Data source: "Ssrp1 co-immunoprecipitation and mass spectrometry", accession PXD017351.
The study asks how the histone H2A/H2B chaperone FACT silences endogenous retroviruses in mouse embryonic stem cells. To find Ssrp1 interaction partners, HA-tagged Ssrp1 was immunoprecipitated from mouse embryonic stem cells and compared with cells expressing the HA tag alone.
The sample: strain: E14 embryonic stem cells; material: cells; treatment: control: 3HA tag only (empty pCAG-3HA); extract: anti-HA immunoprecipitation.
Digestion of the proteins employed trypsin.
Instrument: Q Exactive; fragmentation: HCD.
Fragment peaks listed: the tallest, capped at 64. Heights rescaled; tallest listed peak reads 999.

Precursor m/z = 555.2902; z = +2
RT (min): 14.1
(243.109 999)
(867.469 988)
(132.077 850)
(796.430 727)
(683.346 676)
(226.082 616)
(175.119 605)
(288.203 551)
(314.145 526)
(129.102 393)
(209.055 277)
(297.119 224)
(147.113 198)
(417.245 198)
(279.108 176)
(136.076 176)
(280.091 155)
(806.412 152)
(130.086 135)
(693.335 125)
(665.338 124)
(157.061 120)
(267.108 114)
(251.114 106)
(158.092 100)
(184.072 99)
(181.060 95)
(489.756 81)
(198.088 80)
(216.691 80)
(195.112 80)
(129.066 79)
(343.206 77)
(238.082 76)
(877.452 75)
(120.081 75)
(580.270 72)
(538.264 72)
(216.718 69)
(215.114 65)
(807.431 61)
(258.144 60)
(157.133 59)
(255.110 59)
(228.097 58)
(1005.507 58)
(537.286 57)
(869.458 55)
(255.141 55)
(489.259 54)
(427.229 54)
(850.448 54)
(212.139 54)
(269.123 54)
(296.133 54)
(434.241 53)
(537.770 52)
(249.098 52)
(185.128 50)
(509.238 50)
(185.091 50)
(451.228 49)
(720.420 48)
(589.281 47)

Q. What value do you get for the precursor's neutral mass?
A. (m/z − 1.00728) × 2 = 1108.566 Da.

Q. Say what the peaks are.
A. 157.133 = int(AL-CO), 158.092 = y1-NH3, 175.119 = y1, 185.128 = int(AL), 215.114 = a2, 226.082 = b2-NH3, 243.109 = b2, 249.098 = int(EH-H2O), 267.108 = int(EH), 288.203 = y2, 296.133 = b3-H2O, 297.119 = b3-NH3, 314.145 = b3, 417.245 = y3, 427.229 = b4, 434.241 = y7^2, 451.228 = int(ALEH), 489.259 = y8-H2O^2, 489.756 = y8-NH3^2, 509.238 = int(LEHE), 538.264 = b5-H2O, 665.338 = y5-H2O, 683.346 = y5, 693.335 = b6, 796.430 = y6, 850.448 = y7-NH3, 867.469 = y7

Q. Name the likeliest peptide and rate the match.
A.
#1 NQALEHELR, probability 0.99

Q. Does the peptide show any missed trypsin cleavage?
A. It has none.

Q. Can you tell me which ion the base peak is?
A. The signal at m/z 243.109 is annotated b2: the first 2 residues (NQ), charge 1+.

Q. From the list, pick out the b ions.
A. b2, b3, b4 and b6.